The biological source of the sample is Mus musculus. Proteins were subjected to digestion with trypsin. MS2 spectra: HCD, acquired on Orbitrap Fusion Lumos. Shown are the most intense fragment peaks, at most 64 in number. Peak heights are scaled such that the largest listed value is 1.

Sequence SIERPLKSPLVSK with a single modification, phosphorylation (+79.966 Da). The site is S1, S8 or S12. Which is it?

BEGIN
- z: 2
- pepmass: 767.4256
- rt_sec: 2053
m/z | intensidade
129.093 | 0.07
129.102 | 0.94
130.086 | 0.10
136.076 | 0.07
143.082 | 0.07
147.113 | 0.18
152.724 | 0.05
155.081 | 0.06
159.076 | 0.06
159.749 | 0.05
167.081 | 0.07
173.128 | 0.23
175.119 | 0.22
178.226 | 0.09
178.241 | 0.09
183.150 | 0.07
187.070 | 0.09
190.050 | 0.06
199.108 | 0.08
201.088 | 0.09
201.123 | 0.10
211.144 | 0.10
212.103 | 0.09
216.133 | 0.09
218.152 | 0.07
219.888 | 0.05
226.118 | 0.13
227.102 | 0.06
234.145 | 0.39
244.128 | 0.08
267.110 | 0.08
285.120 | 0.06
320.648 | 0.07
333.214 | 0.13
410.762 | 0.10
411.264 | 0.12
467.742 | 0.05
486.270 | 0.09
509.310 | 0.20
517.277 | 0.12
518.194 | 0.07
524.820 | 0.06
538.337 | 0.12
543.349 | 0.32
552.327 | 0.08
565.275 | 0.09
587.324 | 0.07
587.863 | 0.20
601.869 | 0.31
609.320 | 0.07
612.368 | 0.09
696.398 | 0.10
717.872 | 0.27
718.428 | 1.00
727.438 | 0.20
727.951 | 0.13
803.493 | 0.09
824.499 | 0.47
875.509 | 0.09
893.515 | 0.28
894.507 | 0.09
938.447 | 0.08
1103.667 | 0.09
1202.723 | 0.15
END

The signal assigned to y2 at 234.145, y3 at 333.214 and y5 at 543.349 is compatible with S8 and not with S12. The modification must be on S8, not on S1, to fit b2 at 201.123, b6 at 696.398 and b7 at 824.499. SIERPLKS[+79.9663]PLVSK, modified at S8.

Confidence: 99%
Explained peaks: y1 147.113 | y2 234.145 | y3 333.214 | y5 543.349 | b2 201.123 | b4 486.270 | b6 696.398 | b7 824.499 | y1-H2O 129.102 | y1-NH3 130.086 | y2-H2O 216.133 | y6-H3PO4 612.368 | b8-H3PO4 893.515 | b10-H3PO4 1103.667 | b10-H3PO4 2+ 552.327 | b11-H3PO4 1202.723 | b11-H3PO4 2+ 601.869 | a2 173.128 | parent-H3PO4 2+ 718.428 | int PL-CO 183.150 | int PL 211.144